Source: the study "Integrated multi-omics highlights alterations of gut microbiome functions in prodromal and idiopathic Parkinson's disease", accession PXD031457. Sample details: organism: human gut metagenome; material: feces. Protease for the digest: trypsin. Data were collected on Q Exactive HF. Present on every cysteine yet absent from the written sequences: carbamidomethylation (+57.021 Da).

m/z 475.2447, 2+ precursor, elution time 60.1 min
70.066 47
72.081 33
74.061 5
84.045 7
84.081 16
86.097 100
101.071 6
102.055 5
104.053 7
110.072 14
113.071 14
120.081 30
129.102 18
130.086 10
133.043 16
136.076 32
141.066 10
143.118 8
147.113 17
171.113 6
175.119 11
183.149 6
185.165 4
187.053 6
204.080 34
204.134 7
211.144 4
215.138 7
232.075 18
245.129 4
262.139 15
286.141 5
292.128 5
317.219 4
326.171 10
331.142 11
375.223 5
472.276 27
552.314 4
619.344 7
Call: CAVFPLDK (prob. 0.99)
Modifications: only the fixed ones | Calculated monoisotopic mass: 948.4739 Da | Precursor mass error: +1.0 ppm | Bond coverage: 6 of 7 | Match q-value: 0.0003 | Precursor neutral mass: 948.475 Da | Order not shown by the fragments: C1-A2
Fragment ions: 70.066 (imm. P) | 72.081 (imm. V) | 84.081 (imm. K-NH3) | 86.097 (imm. L/I) | 120.081 (imm. F) | 129.102 (y1-H2O) | 130.086 (y1-NH3) | 133.043 (a1) | 143.118 (int. AV-CO) | 147.113 (y1) | 171.113 (int. AV) | 183.149 (int. PL-CO) | 204.080 (a2) | 211.144 (int. PL) | 232.075 (b2) | 245.129 (int. FP) | 262.139 (y2) | 326.171 (int. PLD) | 331.142 (b3) | 375.223 (y3) | 472.276 (y4) | 619.344 (y5)